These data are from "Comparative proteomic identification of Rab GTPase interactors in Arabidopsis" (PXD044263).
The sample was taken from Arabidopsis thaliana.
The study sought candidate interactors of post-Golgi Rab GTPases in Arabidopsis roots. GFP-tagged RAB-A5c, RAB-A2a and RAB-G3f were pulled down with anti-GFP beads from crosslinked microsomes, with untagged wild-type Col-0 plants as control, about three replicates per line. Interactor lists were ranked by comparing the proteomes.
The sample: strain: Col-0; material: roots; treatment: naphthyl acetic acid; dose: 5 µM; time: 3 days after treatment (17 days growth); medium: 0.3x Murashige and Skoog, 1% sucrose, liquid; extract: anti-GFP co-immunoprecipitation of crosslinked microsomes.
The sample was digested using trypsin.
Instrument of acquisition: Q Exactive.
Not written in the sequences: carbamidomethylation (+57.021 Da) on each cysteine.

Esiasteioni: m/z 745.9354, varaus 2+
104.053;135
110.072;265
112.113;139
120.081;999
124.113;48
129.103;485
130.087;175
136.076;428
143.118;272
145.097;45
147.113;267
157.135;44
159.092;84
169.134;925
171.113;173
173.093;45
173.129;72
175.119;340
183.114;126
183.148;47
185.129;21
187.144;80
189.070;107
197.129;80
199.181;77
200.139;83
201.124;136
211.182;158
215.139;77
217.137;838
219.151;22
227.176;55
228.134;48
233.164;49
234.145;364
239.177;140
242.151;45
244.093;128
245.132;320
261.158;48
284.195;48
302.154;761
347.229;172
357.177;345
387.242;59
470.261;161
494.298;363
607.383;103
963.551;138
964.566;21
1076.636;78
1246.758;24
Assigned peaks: y1 +K = 147.113; y2 +S = 234.145; y3 +L = 347.229; y4 +F = 494.298; y5 +I = 607.383; y8 +DQL = 963.551; y9 +L = 1076.636; b2 +IM = 245.132; b3 +G = 302.154; y1-H2O = 129.103; y1-NH3 = 130.087; a2 = 217.137; int. GL-CO = 143.118; int. GL = 171.113; int. LS-CO = 173.129; int. LS-H2O = 183.114; int. MG = 189.070; int. LL-CO = 199.181; int. LS = 201.124; int. LL = 227.176; int. IF-CO = 233.164; int. QL = 242.151; int. DQ = 244.093; int. IF = 261.158; int. GLL = 284.195; int. LDQ = 357.177; int. LLDQ = 470.261; imm. M = 104.053; imm. F = 120.081
Top hit: IMGLLDQLIFLSK
Probability: 99%
Mods: none
Formula: C70H119N15O18S
Theoretical neutral mass: 1489.8578 Da
Precursor mass error: -1.1 ppm
Matched intensity: 69%
From protein: ABC transporter G family member 2 (ABCG2, Q9ZUT0)
Position in protein: 321-333
Organism: Arabidopsis thaliana